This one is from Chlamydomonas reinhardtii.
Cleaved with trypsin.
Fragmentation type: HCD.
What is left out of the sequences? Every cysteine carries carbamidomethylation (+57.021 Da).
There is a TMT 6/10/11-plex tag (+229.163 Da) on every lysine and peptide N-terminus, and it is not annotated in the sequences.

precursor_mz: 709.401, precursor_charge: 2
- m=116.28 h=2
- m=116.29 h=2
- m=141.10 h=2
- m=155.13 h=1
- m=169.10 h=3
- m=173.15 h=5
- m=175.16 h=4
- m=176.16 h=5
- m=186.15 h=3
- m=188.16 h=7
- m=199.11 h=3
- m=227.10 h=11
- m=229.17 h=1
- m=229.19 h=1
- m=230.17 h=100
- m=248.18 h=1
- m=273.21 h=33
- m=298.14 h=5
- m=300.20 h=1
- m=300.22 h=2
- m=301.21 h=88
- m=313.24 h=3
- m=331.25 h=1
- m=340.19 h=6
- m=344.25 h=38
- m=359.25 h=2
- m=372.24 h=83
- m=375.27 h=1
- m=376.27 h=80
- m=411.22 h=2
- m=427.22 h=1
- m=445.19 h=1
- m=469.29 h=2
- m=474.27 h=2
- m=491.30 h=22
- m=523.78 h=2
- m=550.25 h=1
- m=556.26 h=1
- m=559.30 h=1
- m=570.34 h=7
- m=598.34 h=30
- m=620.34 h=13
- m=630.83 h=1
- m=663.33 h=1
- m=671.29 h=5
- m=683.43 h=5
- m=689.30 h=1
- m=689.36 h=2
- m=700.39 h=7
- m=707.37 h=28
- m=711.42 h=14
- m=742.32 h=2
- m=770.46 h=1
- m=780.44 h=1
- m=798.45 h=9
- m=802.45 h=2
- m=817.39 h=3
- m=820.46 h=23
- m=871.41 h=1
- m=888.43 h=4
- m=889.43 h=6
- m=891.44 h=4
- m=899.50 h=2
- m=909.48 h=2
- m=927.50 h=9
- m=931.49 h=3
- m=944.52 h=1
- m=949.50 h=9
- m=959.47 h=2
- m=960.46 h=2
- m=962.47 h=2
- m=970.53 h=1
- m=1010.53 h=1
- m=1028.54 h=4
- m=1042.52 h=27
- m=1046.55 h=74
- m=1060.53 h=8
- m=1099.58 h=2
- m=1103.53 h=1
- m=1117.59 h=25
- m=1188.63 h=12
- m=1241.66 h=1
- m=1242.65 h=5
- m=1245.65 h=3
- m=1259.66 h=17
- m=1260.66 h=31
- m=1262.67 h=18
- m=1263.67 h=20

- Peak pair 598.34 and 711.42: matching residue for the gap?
  Gap 113.08: leucine or isoleucine (L/I), residue mass 113.08.

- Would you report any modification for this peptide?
  No, none.

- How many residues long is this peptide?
  The peptide has 9 residues.

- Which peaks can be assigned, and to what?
  141.10 (int(AP-CO)), 169.10 (int(AP)), 199.11 (int(PE-CO)), 227.10 (int(PE)), 230.17 (tag ion), 273.21 (a1), 298.14 (int(APE)), 301.21 (b1), 340.19 (int(PEL)), 344.25 (a2), 359.25 (y1-NH3), 372.24 (b2), 376.27 (y1), 411.22 (int(APEL)), 427.22 (int(PELS)), 445.19 (int(LSED)), 469.29 (b3), 474.27 (y2-NH3), 491.30 (y2), 523.78 (y7^2), 556.26 (int(PELSE)), 559.30 (y8^2), 570.34 (a4), 598.34 (b4), 620.34 (y3), 671.29 (int(PELSED)), 683.43 (a5), 689.36 (y4-H2O), 700.39 (precursor-H2O^2), 707.37 (y4), 711.42 (b5), 770.46 (a6), 780.44 (b6-H2O), 798.45 (b6), 802.45 (y5-H2O), 820.46 (y5), 899.50 (a7), 909.48 (b7-H2O), 927.50 (b7), 931.49 (y6-H2O), 949.50 (y6), 1028.54 (y7-H2O), 1042.52 (b8), 1046.55 (y7), 1099.58 (y8-H2O), 1117.59 (y8)

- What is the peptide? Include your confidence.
  AAPELSEDK - 99%

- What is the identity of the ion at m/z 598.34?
  What appears at m/z 598.34 is b4, namely the first 4 residues (AAPE), charge 1+.

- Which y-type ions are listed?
  y1, y2, y3, y4, y5, y6, y7 and y8.

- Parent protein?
  Dynein beta chain, flagellar outer arm (ODA4, Q39565), residues 2109 to 2117; it is shared, with other genes numbering 1.